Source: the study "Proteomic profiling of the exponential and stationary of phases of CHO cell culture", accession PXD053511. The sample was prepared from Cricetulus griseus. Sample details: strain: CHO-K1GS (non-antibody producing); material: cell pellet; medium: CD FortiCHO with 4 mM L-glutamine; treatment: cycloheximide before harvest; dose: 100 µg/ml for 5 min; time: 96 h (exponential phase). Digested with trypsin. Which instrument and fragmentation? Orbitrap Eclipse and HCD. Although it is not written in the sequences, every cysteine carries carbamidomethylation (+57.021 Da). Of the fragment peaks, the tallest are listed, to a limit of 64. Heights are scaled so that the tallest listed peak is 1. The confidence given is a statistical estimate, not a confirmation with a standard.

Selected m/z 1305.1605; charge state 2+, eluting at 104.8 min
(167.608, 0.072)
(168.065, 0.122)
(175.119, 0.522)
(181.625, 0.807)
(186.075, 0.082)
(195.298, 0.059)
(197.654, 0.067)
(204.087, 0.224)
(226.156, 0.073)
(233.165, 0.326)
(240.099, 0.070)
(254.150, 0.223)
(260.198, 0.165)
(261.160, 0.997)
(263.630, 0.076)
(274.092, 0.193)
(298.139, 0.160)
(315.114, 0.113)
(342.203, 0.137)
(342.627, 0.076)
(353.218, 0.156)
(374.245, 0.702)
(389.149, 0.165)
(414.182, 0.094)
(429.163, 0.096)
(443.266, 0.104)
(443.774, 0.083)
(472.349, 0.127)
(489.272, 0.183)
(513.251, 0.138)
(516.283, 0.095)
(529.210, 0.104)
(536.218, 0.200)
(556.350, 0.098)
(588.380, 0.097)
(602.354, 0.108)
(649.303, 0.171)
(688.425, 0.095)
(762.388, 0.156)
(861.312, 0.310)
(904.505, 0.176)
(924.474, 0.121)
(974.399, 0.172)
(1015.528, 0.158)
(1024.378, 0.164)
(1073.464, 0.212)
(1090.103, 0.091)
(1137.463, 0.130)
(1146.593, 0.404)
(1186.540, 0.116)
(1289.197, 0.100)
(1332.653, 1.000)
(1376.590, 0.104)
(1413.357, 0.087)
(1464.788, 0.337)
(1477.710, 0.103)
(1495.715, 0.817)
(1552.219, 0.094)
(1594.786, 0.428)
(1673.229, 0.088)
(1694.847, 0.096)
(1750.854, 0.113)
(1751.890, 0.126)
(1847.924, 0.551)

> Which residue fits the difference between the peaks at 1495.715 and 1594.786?
A gap of 99.071 fits valine (V), residue mass 99.068.

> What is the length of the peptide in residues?
The peptide has 23 residues.

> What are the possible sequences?
IFLIDCPGVVYPSEDSETDIVLK (high, 99%)

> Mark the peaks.
m/z 1332.65: y12
m/z 261.16: b2
m/z 1495.72: y13
m/z 374.25: b3
m/z 1847.92: y17
m/z 1594.79: y14
m/z 233.17: a2
m/z 254.15: internal-PGV
m/z 489.27: internal-FLID
m/z 904.51: y8
m/z 260.20: y2
m/z 389.15: internal-IDC
m/z 1015.53: b9
m/z 353.22: internal-PGVV
m/z 762.39: b6
m/z 342.20: internal-LID
m/z 472.35: y4
m/z 924.47: y17^2
m/z 315.11: internal-CPG
m/z 602.35: b5
m/z 1477.71: y13-H2O
m/z 429.16: internal-PSED
m/z 688.43: y6
m/z 516.28: internal-PGVVY
m/z 414.18: internal-CPGV

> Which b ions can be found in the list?
b2, b3, b5, b6 and b9.

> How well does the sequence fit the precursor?
Since the calculated m/z is 1305.1564, the error works out to +3.2 ppm.